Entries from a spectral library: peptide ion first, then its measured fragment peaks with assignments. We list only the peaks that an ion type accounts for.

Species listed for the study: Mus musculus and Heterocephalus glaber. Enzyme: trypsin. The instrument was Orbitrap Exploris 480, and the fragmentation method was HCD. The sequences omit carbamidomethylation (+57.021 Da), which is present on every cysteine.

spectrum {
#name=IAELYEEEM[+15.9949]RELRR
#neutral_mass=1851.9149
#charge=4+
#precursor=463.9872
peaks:
{136.076, 50} "immonium Y"; {157.134, 49} "a2"; {173.092, 60} "int. AE-CO"; {175.119, 60} "y1"; {185.129, 34} "b2"; {201.087, 67} "int. AE"; {222.657, 23} "y3^2+"; {314.169, 21} "b3"; {476.228, 24} "y10^3+"; {513.927, 28} "y11^3+"
{514.260, 34} "y11^3+ isotope"; {535.790, 25} "y8-CH4SO^2+"; {556.937, 25} "y12^3+"; {559.280, 32} "y8-NH3^2+"; {567.785, 23} "y8^2+"; {580.618, 25} "y13^3+"; {580.953, 29} "y13^3+ isotope"; {600.311, 46} "y9-CH4SO^2+"; {623.804, 14} "y9-NH3^2+"; {632.310, 45} "y9^2+"
{681.842, 100} "y10-CH4SO^2+"; {705.336, 22} "y10-NH3^2+"; {713.843, 79} "y10^2+"; {738.382, 56} "y11-CH4SO^2+"; {761.869, 15} "b12^2+"; {770.385, 32} "y11^2+"
}
Chance of being right: 0.99

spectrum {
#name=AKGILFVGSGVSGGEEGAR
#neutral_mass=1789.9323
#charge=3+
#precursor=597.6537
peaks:
{120.081, 27} "b3-H2O^2+"; {175.120, 16} "y1"; {432.219, 14} "y4"; {561.259, 13} "y5"; {618.283, 12} "y6"; {630.401, 12} "b6"; {675.302, 51} "y7"; {762.337, 100} "y8"; {764.388, 11} "b17-H2O^2+"; {912.514, 12} "b10-H2O"
{930.544, 20} "b10"; {1062.479, 11} "y12"
}
Chance of being right: 0.98

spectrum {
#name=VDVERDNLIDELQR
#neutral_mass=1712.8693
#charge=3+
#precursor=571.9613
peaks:
{175.119, 9} "y1"; {187.108, 13} "a2"; {215.103, 13} "b2"; {286.152, 7} "y2-NH3"; {303.178, 8} "y2"; {399.235, 4} "y3-NH3"; {416.262, 18} "y3"; {545.305, 33} "y4"; {636.339, 4} "y10^2+"; {660.332, 100} "y5"
{700.861, 14} "y11^2+"; {714.343, 4} "b6"; {741.884, 5} "y12-NH3^2+"; {750.395, 48} "y12^2+"; {773.416, 26} "y6"; {799.399, 8} "y13-NH3^2+"; {807.911, 56} "y13^2+"; {828.386, 41} "b7"; {913.479, 19} "a8"; {941.472, 36} "b8"
}
Chance of being right: 0.90

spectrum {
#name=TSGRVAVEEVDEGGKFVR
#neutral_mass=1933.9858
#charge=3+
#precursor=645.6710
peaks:
{175.119, 17} "y1"; {274.189, 8} "y2"; {332.201, 16} "y6^2+"; {336.196, 7} "b7^2+"; {387.718, 20} "y7-H2O^2+"; {396.723, 21} "y7^2+"; {400.718, 13} "b8^2+"; {421.257, 19} "y3"; {454.235, 17} "y8^2+"; {465.238, 10} "b9^2+"
{503.773, 16} "y9^2+"; {559.286, 9} "y10-H2O^2+"; {572.312, 25} "b6"; {606.374, 16} "y5"; {643.393, 14} "a7"; {663.395, 71} "y6"; {671.382, 36} "b7"; {774.429, 9} "y7-H2O"; {792.433, 46} "y7"; {800.428, 54} "b8"
{890.444, 7} "y8-NH3"; {901.476, 15} "a9"; {907.464, 100} "y8"; {929.473, 83} "b9"; {1006.531, 22} "y9"; {1028.533, 12} "b10"; {1143.577, 30} "b11"
}
Chance of being right: 0.99